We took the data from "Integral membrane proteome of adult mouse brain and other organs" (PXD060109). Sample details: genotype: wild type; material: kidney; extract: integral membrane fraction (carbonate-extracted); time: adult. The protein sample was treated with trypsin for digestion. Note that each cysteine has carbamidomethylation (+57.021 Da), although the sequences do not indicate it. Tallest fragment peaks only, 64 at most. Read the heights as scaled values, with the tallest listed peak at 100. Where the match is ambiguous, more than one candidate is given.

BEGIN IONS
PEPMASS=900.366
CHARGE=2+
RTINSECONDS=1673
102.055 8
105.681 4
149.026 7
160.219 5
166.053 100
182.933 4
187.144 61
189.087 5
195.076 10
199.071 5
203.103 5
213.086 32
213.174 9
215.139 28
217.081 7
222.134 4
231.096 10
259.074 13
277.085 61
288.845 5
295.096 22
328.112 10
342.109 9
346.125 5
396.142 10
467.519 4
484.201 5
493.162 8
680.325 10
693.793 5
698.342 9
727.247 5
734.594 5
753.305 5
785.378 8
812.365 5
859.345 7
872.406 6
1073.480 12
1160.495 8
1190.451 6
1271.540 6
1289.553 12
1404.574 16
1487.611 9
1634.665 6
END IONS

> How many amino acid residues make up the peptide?
Number of residues: 17.

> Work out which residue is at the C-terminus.
The residue is methionine (M).

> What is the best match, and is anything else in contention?
TLSTASHSSSNSEDTEM[+15.9949] - 0.99

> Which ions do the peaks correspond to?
[(102.055, "Imm-E"), (166.053, "y1"), (187.144, "a2"), (189.087, "internal-ST"), (199.071, "internal-SE-H2O"), (215.139, "b2"), (217.081, "internal-SE"), (231.096, "y2-CH4SO"), (277.085, "y2-H2O"), (295.096, "y2"), (328.112, "internal-EDT-H2O"), (346.125, "internal-EDT"), (396.142, "y3"), (493.162, "y4-H2O"), (680.325, "b7-H2O"), (693.793, "b14-H2O++"), (698.342, "b7"), (727.247, "y6"), (753.305, "b15++"), (785.378, "b8"), (872.406, "b9"), (1073.480, "b11"), (1160.495, "b12"), (1271.540, "b13-H2O"), (1289.553, "b13"), (1404.574, "b14"), (1487.611, "b15-H2O"), (1634.665, "b16")]

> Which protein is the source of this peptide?
Na(+)/H(+) exchange regulatory cofactor NHE-RF3 (Pdzk1, Q9JIL4), residues 503 to 519.